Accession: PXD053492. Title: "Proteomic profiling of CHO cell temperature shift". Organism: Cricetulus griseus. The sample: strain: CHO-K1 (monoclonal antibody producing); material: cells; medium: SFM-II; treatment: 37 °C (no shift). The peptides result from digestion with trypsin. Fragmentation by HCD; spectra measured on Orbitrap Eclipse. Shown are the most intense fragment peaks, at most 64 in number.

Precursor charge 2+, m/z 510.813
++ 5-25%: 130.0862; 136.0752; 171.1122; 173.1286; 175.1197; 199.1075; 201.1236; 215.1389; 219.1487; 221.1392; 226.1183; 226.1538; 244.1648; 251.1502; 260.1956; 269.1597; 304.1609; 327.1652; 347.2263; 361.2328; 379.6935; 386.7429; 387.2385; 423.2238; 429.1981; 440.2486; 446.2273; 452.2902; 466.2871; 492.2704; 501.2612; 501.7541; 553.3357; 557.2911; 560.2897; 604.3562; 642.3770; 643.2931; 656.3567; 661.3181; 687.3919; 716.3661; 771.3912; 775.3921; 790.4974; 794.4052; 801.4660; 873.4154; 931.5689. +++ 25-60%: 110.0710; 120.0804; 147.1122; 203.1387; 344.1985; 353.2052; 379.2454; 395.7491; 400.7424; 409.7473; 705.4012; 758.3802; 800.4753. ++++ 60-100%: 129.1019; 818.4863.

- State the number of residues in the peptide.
  Its length is 9 residues.

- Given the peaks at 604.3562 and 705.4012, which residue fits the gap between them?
  The interval measures 101.0450 and matches threonine (T), residue mass 101.0477.

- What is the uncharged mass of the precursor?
  Subtract 1.00728 from the m/z and multiply the result by 2: 1019.611 Da.

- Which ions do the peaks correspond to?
  H immonium (110.0710), y2 (203.1387), int. TI (215.1389), int. PQ (226.1183), int. IH (251.1502), int. PQT (327.1652), b6-H2O++ (344.1985), b6++ (353.2052), b3-H2O (361.2328), b3 (379.2454), b7-H2O++ (400.7424), b7++ (409.7473), int. PQTI (440.2486), b8++ (466.2871), int. PQTII (553.3357), b5 (604.3562), y6 (642.3770), b6-H2O (687.3919), b6 (705.4012), a7 (790.4974), b7-H2O (800.4753), b7-NH3 (801.4660), b7 (818.4863), b8 (931.5689)

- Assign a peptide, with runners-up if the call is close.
  KIHPQTIIA
Match probability: 0.98